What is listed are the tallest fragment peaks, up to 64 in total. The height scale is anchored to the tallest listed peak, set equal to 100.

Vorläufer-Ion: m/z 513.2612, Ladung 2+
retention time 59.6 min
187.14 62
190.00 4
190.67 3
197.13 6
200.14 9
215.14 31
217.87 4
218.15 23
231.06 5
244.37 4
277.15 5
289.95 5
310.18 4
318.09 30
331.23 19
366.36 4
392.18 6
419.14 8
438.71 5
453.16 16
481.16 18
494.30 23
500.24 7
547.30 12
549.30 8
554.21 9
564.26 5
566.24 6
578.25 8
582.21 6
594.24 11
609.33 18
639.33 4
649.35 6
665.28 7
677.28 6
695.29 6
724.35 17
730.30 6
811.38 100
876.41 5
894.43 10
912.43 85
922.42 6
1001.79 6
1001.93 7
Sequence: ITSDDYLAK
ID confidence: near certain, 99%
Competing matches: nothing close
Mods: none; Precursor error: +0.2 ppm; Bond coverage: 7 of 8; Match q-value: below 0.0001; Neutral mass: 1024.508 Da; Order not fixed by the main ion series: A8-K9
Identified fragments: y2 = 218.15, y3 = 331.23, y4 = 494.30, y5 = 609.33, y6 = 724.35, y7 = 811.38, y8 = 912.43, b2 = 215.14, b6 = 695.29, y2-H2O = 200.14, y8-H2O = 894.43, b2-H2O = 197.13, b6-H2O = 677.28, a2 = 187.14, internal DD = 231.06, internal YL = 277.15, internal SDD = 318.09, internal DYL = 392.18, internal TSDD = 419.14, internal SDDY = 481.16

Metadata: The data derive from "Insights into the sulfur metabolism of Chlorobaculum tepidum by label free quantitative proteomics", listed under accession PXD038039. Taxonomy: Chlorobaculum tepidum TLS. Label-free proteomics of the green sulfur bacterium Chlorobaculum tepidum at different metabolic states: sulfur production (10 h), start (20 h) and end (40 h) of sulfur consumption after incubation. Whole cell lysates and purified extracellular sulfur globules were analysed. Recorded for this sample: material: whole cell lysate; time: 40 hours post incubation. The sample was digested using trypsin. For these spectra the fragmentation method was HCD.